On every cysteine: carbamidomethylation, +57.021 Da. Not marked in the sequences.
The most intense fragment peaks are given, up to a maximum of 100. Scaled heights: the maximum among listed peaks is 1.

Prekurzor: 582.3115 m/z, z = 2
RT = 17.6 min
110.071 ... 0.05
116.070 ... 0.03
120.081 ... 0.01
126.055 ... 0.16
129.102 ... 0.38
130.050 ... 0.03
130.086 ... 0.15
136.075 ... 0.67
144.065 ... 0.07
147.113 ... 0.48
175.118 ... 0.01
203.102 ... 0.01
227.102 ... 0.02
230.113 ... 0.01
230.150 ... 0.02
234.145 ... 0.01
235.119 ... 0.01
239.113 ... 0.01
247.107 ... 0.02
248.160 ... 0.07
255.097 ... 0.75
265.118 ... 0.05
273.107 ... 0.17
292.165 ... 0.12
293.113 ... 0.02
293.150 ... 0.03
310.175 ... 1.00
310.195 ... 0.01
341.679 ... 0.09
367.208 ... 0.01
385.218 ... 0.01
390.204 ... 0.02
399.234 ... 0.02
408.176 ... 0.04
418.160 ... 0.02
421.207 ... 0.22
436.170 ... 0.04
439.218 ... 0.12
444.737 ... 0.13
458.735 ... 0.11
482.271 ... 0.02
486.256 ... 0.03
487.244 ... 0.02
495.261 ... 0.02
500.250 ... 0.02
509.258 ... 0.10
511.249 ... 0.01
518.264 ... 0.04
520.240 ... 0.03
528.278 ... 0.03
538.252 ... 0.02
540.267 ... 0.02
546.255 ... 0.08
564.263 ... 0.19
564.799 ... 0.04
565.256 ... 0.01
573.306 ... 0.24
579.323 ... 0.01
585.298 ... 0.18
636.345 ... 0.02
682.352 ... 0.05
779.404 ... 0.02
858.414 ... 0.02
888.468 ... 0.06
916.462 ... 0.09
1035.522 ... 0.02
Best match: RLEEGPPHTK 0.99
PTMs: none; Formula: C50H82N16O16; Calculated mass: 1162.6095 Da; Intensity explained: 35%; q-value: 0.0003; Observed mass: 1162.608 Da; Peptide ends: one end was not made by the enzyme
Fragment matches: 147.113 y1 +K, 248.160 y2 +T, 385.218 y3 +H, 482.271 y4 +P, 579.323 y5 +P, 636.345 y6 +G, 399.234 b3 +RLE, 528.278 b4 +E, 585.298 b5 +G, 293.150 b5^2, 682.352 b6 +P, 341.679 b6^2, 779.404 b7 +P, 390.204 b7^2, 916.462 b8 +H, 458.735 b8^2, 509.258 b9^2 +T, 129.102 y1-H2O, 130.086 y1-NH3, 230.150 y2-H2O, 367.208 y3-H2O, 511.249 b4-NH3, 500.250 b9-H2O^2, 888.468 a8, 573.306 parent-H2O^2, 110.071 imm. H

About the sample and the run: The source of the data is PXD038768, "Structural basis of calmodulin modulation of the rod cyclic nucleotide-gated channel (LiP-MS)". organism=Bos taurus. Proteins were digested with trypsin. Fragmentation by HCD; spectra measured on Orbitrap Exploris 480.